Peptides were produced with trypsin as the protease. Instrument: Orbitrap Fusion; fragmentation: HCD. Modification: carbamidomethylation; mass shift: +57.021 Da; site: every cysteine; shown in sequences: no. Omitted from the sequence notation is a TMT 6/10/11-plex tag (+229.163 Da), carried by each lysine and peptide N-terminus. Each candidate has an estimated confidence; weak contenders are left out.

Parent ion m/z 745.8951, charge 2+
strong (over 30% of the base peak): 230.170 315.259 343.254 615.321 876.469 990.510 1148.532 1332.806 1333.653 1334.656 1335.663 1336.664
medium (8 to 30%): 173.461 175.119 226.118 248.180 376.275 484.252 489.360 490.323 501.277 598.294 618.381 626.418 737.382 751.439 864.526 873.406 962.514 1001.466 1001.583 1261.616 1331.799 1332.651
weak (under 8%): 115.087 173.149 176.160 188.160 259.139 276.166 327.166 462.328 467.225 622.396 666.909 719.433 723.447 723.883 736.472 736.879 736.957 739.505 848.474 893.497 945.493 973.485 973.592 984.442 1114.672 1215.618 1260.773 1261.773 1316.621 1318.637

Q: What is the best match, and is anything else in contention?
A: IFQEENPQTR
Estimated probability: 99%

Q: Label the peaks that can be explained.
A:
m/z 175.119: y1
m/z 226.118: internal PQ
m/z 230.170: intact tag
m/z 259.139: y2-NH3
m/z 276.166: y2
m/z 315.259: a1
m/z 327.166: internal PQT
m/z 343.254: b1
m/z 462.328: a2
m/z 484.252: y4-NH3
m/z 490.323: b2
m/z 501.277: y4
m/z 598.294: y5-NH3
m/z 615.321: y5
m/z 618.381: b3
m/z 737.382: precursor-NH3^2+
m/z 848.474: a5
m/z 873.406: y7
m/z 876.469: b5
m/z 962.514: a6
m/z 973.485: b6-NH3
m/z 984.442: y8-NH3
m/z 990.510: b6
m/z 1001.466: y8
m/z 1148.532: y9
m/z 1215.618: b8